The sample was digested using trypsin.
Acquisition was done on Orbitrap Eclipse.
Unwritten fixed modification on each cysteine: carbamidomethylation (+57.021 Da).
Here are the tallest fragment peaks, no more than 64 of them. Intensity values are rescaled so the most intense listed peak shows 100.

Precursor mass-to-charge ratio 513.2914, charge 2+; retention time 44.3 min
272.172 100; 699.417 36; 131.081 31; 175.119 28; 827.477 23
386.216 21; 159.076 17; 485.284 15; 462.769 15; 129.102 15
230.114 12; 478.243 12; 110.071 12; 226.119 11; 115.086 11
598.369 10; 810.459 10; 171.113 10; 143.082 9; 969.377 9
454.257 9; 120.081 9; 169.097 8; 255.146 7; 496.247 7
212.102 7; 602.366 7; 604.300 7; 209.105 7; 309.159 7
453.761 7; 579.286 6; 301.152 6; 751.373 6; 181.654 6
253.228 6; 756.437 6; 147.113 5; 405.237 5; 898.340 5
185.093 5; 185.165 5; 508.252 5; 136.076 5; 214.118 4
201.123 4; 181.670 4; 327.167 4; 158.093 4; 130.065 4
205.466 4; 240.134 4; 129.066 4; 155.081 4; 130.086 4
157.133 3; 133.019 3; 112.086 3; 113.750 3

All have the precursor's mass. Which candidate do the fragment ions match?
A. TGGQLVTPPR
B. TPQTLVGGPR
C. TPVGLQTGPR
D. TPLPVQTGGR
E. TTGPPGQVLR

TPQTLVGGPR (B).

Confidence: 0.99
Peak annotations: 175.119 = y(1) | 272.172 = y(2) | 386.216 = y(4) | 485.284 = y(5) | 598.369 = y(6) | 699.417 = y(7) | 827.477 = y(8) | 462.769 = y(9)++ | 327.167 = b(3) | 158.093 = y(1)-NH3 | 255.146 = y(2)-NH3 | 405.237 = y(8)-H2O++ | 453.761 = y(9)-H2O++ | 454.257 = y(9)-NH3++ | 309.159 = b(3)-H2O | 171.113 = a(2) | 155.081 = internal-GP | 212.102 = internal-GGP | 214.118 = internal-VGG | 226.119 = internal-PQ | 230.114 = internal-QT | 112.086 = immonium R-NH3